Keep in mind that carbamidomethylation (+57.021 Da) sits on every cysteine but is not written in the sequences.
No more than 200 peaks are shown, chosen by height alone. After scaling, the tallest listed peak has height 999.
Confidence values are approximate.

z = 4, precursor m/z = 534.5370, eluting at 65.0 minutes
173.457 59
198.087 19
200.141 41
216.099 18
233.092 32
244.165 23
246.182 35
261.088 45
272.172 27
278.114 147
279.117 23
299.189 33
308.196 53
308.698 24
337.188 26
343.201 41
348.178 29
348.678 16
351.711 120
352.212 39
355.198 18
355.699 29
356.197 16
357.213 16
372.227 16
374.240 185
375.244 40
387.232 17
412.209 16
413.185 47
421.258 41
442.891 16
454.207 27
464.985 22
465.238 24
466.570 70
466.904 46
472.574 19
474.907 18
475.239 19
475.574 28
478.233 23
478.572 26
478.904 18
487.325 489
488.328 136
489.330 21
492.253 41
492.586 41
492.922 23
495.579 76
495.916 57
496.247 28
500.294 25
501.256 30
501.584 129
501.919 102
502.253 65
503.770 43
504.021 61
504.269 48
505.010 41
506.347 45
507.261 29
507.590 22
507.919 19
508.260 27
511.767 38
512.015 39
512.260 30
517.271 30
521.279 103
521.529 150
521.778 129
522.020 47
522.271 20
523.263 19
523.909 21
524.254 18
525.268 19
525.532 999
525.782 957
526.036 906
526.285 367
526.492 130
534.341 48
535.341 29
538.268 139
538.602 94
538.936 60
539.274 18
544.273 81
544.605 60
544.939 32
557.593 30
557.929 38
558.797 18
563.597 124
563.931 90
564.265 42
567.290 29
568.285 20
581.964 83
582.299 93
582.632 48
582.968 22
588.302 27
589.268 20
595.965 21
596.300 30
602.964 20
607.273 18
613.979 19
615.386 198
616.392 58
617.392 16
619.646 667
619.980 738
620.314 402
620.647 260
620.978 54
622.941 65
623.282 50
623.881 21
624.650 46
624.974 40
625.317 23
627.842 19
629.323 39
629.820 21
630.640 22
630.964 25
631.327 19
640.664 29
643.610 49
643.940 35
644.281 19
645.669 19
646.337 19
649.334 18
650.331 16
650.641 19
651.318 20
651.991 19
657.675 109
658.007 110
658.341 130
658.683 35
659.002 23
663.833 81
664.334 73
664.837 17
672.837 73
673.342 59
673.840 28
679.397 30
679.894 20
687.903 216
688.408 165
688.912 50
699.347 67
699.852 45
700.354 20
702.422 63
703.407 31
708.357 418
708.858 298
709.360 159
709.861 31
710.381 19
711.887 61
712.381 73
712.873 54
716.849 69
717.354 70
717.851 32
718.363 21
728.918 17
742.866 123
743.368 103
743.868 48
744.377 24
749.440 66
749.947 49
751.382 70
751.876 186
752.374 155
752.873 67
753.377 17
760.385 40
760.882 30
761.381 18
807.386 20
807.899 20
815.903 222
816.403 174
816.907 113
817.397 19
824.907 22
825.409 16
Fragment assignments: 244.165 y4++, 246.182 y2, 308.196 y5++, 308.698 y5++ iso1, 343.201 y6-NH3++, 348.178 b6-H2O++, 348.678 b6-H2O++ iso1, 351.711 y6++, 352.212 y6++ iso1, 357.213 y3-NH3, 374.240 y3, 375.244 y3 iso1, 387.232 y7++, 412.209 b7-H2O++, 454.207 b4-H2O, 478.572 b13+++, 478.904 b13+++ iso1, 487.325 y4, 488.328 y4 iso1, 489.330 y4 iso2, 524.254 b9-H2O++, 567.290 b5-H2O, 615.386 y5, 616.392 y5 iso1, 617.392 y5 iso2, 629.323 b11-H2O++, 629.820 b11-H2O++ iso1, 672.837 b12-H2O++, 673.342 b12-H2O++ iso1, 673.840 b12-H2O++ iso2, 702.422 y6, 708.357 b13-H2O++, 708.858 b13-H2O++ iso1, 709.360 b13-H2O++ iso2, 709.861 b13-H2O++ iso3, 711.887 y13++, 712.381 p+++, 717.354 b13++, 717.851 b13++ iso1, 751.876 b14-H2O++, 752.374 b14-H2O++ iso1, 752.873 b14-H2O++ iso2, 753.377 b14-H2O++ iso3, 815.903 b15-H2O++, 816.403 b15-H2O++ iso1, 816.907 b15-H2O++ iso2, 824.907 b15++, 825.409 b15++ iso1
Candidate peptides:
* EADRLQQSHPLSASQIQVK, probability 0.60

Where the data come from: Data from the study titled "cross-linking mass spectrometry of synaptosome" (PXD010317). The sample under study is from Mus musculus. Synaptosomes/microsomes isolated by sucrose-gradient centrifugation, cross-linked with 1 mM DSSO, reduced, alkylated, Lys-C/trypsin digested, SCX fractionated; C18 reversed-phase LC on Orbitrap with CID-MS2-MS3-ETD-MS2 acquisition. Recorded for this sample: run type: fraction series; strain: C57BL/6; material: cerebellum; extract: synaptosome fraction; treatment: DSSO cross-linking; fraction: SCX fraction 18. Enzyme: trypsin. The fragmentation method was CID, and the measurements were made on LTQ Orbitrap Elite.